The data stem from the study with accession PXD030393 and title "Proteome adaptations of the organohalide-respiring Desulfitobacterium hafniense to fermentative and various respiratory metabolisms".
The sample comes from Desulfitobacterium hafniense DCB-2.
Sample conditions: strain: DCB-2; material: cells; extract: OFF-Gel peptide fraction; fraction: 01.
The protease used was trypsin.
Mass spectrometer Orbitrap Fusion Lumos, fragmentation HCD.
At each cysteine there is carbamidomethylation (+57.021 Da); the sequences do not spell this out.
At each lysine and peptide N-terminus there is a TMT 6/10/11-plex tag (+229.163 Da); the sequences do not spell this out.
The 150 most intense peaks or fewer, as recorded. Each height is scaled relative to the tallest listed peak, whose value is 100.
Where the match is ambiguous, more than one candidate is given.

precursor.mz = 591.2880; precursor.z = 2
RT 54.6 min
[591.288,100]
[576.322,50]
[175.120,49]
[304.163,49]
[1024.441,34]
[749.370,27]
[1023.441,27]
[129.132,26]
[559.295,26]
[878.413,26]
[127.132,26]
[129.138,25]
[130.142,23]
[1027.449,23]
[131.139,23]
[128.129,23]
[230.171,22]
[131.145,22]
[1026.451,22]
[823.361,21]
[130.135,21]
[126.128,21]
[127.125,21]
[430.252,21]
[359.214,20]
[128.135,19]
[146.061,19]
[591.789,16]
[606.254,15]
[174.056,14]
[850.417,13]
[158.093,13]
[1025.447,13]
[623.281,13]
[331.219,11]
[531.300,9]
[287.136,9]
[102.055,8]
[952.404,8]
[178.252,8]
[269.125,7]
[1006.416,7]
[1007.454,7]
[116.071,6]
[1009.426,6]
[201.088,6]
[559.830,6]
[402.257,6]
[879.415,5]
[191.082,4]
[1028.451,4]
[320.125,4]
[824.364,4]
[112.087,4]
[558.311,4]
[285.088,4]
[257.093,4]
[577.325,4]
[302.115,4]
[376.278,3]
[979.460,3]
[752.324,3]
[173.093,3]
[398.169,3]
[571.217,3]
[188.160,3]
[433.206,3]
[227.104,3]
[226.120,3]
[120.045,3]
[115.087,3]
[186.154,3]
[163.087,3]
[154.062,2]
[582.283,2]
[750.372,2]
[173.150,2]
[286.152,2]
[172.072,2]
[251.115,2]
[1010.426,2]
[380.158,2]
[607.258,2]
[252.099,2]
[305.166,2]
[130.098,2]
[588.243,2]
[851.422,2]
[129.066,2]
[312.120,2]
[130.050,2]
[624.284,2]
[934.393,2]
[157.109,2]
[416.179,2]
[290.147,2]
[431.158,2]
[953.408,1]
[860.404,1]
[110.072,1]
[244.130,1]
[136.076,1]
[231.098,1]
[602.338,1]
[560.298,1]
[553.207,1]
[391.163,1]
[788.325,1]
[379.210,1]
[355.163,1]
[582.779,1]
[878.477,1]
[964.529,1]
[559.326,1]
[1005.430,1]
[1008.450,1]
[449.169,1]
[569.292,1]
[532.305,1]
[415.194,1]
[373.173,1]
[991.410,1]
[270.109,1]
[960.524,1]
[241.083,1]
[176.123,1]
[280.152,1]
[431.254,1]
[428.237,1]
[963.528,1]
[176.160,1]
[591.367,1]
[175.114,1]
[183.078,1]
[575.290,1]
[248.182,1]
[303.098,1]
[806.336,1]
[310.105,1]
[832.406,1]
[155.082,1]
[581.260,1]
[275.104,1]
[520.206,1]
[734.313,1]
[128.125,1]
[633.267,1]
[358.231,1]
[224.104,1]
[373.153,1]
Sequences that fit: {"EAEW[+3.9949]EER": 0.90}
Molecular formula: C47[13C]4H77N12[15N]O19 | Monoisotopic mass: 1180.5563 Da | Precursor error: +4.3 ppm | Matched intensity: 68% | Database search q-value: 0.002 | From protein: Arsenate reductase and related (Dhaf_2269, B8FST9) | Protein's organism: Desulfitobacterium hafniense | Residues whose order the peaks leave open: none
Ion assignments: 102.06 = Imm-E, 112.09 = Imm-R-NH3, 126.13 = reporter, 127.13 = reporter, 127.13 = reporter, 128.13 = reporter, 128.13 = reporter, 128.14 = reporter, 129.13 = reporter, 129.14 = reporter, 130.14 = reporter, 130.14 = reporter, 131.14 = reporter, 131.15 = reporter, 157.11 = y1-H2O, 158.09 = y1-NH3, 173.09 = internal AE-CO, 175.12 = y1, 176.12 = y1 iso1, 183.08 = internal AE-H2O, 201.09 = internal AE, 230.17 = whole tag, 286.15 = y2-H2O, 287.14 = y2-NH3, 302.12 = internal EW[+3.9949]-H2O, 304.16 = y2, 305.17 = y2 iso1, 320.13 = internal EW[+3.9949], 331.22 = a1, 359.21 = b1, 373.15 = internal AEW[+3.9949]-H2O, 391.16 = internal AEW[+3.9949], 402.26 = a2, 415.19 = y3-H2O, 416.18 = y3-NH3, 430.25 = b2, 431.16 = internal EW[+3.9949]E-H2O, 431.25 = b2 iso1, 433.21 = y3, 449.17 = internal EW[+3.9949]E, 520.21 = internal AEW[+3.9949]E, 531.30 = a3, 532.31 = a3 iso1, 559.30 = b3, 560.30 = b3 iso1, 582.28 = parent-H2O²⁺, 591.29 = parent²⁺, 591.79 = parent²⁺ iso1, 606.25 = y4-NH3, 607.26 = y4-NH3 iso1, 623.28 = y4, 624.28 = y4 iso1, 734.31 = y5-H2O, 749.37 = b4, 750.37 = b4 iso1, 752.32 = y5, 806.34 = y6-NH3, 823.36 = y6, 824.36 = y6 iso1, 850.42 = a5, 851.42 = a5 iso1, 860.40 = b5-H2O, 878.41 = b5, 879.42 = b5 iso1, 979.46 = a6, 1007.45 = b6, 1008.45 = b6 iso1